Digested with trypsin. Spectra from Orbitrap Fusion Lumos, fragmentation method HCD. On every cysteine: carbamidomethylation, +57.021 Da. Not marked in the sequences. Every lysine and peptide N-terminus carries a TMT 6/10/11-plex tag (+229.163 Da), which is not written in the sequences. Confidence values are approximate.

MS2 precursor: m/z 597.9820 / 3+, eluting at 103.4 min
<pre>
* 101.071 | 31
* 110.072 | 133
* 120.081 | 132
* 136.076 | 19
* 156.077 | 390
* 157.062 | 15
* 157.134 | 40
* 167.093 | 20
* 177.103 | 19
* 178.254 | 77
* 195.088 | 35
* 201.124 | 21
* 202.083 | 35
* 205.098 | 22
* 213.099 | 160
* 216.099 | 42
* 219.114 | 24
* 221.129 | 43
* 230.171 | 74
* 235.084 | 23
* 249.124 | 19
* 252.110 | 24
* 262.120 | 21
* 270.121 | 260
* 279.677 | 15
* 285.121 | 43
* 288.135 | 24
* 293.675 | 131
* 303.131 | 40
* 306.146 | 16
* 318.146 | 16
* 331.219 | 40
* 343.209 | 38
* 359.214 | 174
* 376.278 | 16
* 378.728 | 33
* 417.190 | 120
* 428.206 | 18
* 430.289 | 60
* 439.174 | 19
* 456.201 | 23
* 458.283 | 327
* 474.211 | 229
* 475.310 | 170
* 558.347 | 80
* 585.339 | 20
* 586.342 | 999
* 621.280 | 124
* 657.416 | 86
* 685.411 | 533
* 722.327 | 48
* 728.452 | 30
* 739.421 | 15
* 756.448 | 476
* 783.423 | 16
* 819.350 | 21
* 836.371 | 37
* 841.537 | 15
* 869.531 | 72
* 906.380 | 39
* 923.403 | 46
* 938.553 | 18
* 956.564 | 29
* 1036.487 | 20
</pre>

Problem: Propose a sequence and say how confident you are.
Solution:
* EVQVALSNTFGFGGH - secure

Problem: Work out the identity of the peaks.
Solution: 101.071: imm. Q, 110.072: imm. H, 120.081: imm. F, 156.077: y1, 177.103: int FG-CO, 195.088: y2-H2O, 201.124: int LS, 202.083: int SN, 205.098: int FG, 213.099: y2, 216.099: int NT, 221.129: int TF-CO, 230.171: whole tag, 249.124: int TF, 252.110: y3-H2O, 262.120: int GFG, 270.121: y3, 285.121: int SNT-H2O, 288.135: int TFG-H2O, 303.131: int SNT, 306.146: int TFG, 331.219: a1, 359.214: b1, 417.190: y4, 430.289: a2, 458.283: b2, 474.211: y5, 558.347: a3, 586.342: b3, 621.280: y6, 657.416: a4, 685.411: b4, 722.327: y7, 728.452: a5, 739.421: b5-NH3, 756.448: b5, 819.350: y8-NH3, 836.371: y8, 841.537: a6, 869.531: b6, 906.380: y9-NH3, 923.403: y9, 938.553: b7-H2O, 956.564: b7, 1036.487: y10

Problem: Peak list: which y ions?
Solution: y1, y2, y3, y4, y5, y6, y7, y8, y9 and y10.

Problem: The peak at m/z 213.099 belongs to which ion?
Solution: Peak at m/z 213.099, assigned y2: the last 2 residues (GH), charge 1+.

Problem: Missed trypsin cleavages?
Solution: There are none.